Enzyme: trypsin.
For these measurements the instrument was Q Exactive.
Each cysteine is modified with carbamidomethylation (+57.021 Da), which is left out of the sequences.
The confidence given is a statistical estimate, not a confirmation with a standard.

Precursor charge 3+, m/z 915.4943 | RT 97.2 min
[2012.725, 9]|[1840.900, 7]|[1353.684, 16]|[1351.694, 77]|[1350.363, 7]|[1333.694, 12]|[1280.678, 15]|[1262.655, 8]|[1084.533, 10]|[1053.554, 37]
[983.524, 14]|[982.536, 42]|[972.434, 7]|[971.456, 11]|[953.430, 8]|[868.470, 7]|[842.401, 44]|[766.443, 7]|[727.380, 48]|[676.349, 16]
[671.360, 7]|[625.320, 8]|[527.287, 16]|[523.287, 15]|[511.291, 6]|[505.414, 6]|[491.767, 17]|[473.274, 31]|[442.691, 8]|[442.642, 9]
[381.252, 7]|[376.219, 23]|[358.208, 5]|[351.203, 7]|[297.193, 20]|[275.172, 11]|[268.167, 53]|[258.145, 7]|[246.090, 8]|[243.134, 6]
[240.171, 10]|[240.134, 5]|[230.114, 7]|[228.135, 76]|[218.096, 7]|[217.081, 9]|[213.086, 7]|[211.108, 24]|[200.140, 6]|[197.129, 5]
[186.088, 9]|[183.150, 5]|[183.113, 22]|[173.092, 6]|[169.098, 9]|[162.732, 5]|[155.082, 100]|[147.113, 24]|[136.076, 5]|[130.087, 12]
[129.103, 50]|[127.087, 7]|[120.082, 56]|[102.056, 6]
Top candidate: INPAKLESELNAIPGIIEN[Deamidated]GFFTQK
Assignment confidence: almost certain
PTMs: deamidation on N19
Formula: C125H198N30O39
Explained intensity: 75%
Cleavages seen: 13 of 24
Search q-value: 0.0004
From protein: Ribose-5-phosphate isomerase A (rpiA, A0AA87TEU0)
Measured neutral mass: 2743.461 Da
Fragment annotation: y1 (147.113), y2 (275.172), y3 (376.219), y4 (523.287), y6 (727.380), y7 (842.401), y8 (971.456), y9 (1084.533), y12 (1351.694), y12²⁺ (676.349), b2 (228.135), b7 (766.443), b9 (982.536), b9²⁺ (491.767), b12 (1280.678), y1-H2O (129.103), y1-NH3 (130.087), y2-NH3 (258.145), y3-H2O (358.208), y8-H2O (953.430), y12-H2O (1333.694), b2-NH3 (211.108), a2 (200.140), a3 (297.193), internal-PG-CO (127.087), internal-PG (155.082), internal-PA (169.098), internal-NA (186.088), internal-ES (217.081), internal-TQ (230.114), internal-LE (243.134), internal-IPG (268.167), internal-IPGI (381.252), internal-PGIIEN[Deamidated] (625.320), E immonium (102.056), F immonium (120.082)